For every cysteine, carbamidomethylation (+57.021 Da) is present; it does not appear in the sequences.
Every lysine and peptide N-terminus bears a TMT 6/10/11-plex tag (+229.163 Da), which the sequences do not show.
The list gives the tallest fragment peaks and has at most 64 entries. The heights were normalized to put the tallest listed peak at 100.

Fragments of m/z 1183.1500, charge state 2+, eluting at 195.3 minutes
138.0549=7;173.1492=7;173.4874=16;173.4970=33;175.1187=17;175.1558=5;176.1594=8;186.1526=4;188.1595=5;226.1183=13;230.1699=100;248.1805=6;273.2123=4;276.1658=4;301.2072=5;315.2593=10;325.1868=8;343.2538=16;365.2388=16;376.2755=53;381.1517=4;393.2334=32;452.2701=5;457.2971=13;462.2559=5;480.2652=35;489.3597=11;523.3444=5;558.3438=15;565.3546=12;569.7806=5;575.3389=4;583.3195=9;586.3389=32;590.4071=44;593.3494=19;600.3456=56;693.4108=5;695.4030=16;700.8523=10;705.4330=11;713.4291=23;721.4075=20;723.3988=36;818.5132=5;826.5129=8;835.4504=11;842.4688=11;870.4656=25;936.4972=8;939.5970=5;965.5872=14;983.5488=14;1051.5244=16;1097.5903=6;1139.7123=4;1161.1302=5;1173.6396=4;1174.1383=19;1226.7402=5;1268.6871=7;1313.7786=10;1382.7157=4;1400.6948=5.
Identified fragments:
376.2755,y1 +K
489.3597,y2 +I
590.4071,y3 +T
705.4330,y4 +D
818.5132,y5 +L
965.5872,y6 +F
1268.6871,y9 +TSD
343.2538,b1 +L
457.2971,b2 +N
586.3389,b3 +E
723.3988,b4 +H
870.4656,b5 +F
983.5488,b6 +L
1097.5903,b7 +N
1400.6948,b10 +TSD
700.8523,b10++
315.2593,a1
558.3438,a3
695.4030,a4
842.4688,a5
1174.1383,precursor-H2O++
381.1517,internal-NEH
230.1699,tag ion
Candidate: LNEHFLNTSDFLDTIK
Confidence in the match: 90%
Could also be: none
Modifications: only the fixed ones
Elemental formula: C102[13C]8H171N23[15N]2O32
Theoretical neutral mass: 2364.2731 Da
Precursor mass error: +5.2 ppm
Bonds covered: 13 of 15
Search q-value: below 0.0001
Another precursor seems to contribute: YSIQNTDSSSLLIIPQVTR (2+, m/z 1182.65): y1 175.1187, y2 276.1658, b2 480.2652, b3 593.3494, y5 600.3456, y6 713.4291, b4 721.4075, y7 826.5129, b5 835.4504, b6 936.4972, y8 939.5970, b7 1051.5244, y10 1139.7123, y11 1226.7402, y12 1313.7786

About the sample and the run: Derived from Sus scrofa domesticus. Recorded for this sample: strain: Large White; material: myocardial tissue. Protease used: trypsin. These are HCD spectra acquired on Orbitrap Fusion.